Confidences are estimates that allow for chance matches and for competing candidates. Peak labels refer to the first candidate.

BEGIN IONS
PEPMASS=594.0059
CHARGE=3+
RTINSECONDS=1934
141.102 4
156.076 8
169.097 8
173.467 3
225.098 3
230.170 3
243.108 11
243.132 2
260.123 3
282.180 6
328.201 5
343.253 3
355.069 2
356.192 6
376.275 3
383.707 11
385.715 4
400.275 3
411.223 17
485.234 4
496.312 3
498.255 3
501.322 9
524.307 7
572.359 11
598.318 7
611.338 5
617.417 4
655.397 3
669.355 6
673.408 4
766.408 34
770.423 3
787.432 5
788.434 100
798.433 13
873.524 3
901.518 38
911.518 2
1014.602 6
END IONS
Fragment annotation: y1 +H at 156.076, y2 +S at 243.108, y3 +I at 356.192, y4 +E at 485.234, y5 +L at 598.318, y6 +A at 669.355, y7 +P at 766.408, y7(2+) at 383.707, b1 +(tmt)-I at 343.253, b3 +SA at 501.322, b4 +A at 572.359, b5 +T at 673.408, b6 +D at 788.434, b7 +I at 901.518, b8 +I at 1014.602, y2-H2O at 225.098, b5-H2O at 655.397, b6-H2O at 770.423, a7 at 873.524, PA-CO internal at 141.102, PA internal at 169.097, LE internal at 243.132, IPA internal at 282.180, PALE internal at 411.223, PALEI internal at 524.307, PALEIS internal at 611.338, tag ion at 230.170
Call: (tmt)-ISAATDIIPALEISH
Probability: 0.99
PTMs: a TMT 6/10/11-plex tag on the N-terminus | Mass error: -1.3 ppm | Share of listed intensity explained: 86% | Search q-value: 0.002 | Taxon: Chaetomium thermophilum | Observed mass: 1778.996 Da

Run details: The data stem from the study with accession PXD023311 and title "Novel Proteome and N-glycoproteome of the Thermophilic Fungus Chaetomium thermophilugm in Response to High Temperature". Derived from Thermochaetoides thermophila. Experimental condition: strain: CGMCC 3.17990; material: mycelium; medium: CCM medium; time: 3 days growth; temperature: 30, 50 and 55 °C mixed in one TMT set; fraction: 4. Peptides were produced with trypsin as the protease. Acquired on Q Exactive Plus with HCD.